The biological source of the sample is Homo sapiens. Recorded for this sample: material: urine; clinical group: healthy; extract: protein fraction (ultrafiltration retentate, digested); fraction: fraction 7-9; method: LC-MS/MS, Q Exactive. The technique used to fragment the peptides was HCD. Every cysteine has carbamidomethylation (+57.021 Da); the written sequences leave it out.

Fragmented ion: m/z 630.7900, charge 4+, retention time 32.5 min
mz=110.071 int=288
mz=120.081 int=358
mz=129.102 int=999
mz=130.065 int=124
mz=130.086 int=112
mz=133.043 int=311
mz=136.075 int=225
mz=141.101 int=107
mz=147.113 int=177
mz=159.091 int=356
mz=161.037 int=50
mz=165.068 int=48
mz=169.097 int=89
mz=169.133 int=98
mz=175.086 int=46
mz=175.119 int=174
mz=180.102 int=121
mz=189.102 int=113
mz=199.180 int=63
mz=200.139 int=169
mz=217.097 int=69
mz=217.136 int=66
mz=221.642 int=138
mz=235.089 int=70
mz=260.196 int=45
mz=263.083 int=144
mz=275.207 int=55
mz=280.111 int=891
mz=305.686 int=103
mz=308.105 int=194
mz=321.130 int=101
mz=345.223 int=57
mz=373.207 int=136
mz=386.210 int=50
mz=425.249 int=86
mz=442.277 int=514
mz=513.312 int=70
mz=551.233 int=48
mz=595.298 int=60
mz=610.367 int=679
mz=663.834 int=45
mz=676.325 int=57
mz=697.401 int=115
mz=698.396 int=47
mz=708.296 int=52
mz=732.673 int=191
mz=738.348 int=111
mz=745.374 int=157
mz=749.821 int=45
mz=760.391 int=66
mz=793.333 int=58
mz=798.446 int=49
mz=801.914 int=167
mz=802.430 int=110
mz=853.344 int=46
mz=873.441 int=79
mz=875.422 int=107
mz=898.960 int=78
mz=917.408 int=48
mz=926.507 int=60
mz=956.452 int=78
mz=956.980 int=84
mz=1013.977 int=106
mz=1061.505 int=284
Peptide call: CFWDN[+0.9840]GHLYREDQTSPAPGLR
Est. probability: 99%
Chemical formula: C110H158N32O35S
Calculated monoisotopic mass: 2519.1288 Da
Taxon: Homo sapiens
Measured neutral mass: 2519.131 Da
Identified fragments: {"110.07": "imm(H)", "120.08": "imm(F)", "133.04": "a(1)", "136.08": "imm(Y)", "141.10": "int(PA-28)", "159.09": "imm(W)", "169.10": "int(PA)", "175.12": "y(1)", "221.64": "y(4)^2+", "280.11": "a(2)", "305.69": "y(6)^2+", "308.11": "b(2)", "345.22": "y(3)", "425.25": "y(4)-17", "442.28": "y(4)", "513.31": "y(5)", "610.37": "y(6)", "663.83": "y(12)^2+", "676.33": "y(18)^3+", "697.40": "y(7)", "738.35": "y(19)^3+", "745.37": "y(13)^2+", "798.45": "y(8)", "801.91": "y(14)^2+", "853.34": "b(13)-17^2+", "898.96": "y(16)^2+", "926.51": "y(9)", "1013.98": "y(18)^2+"}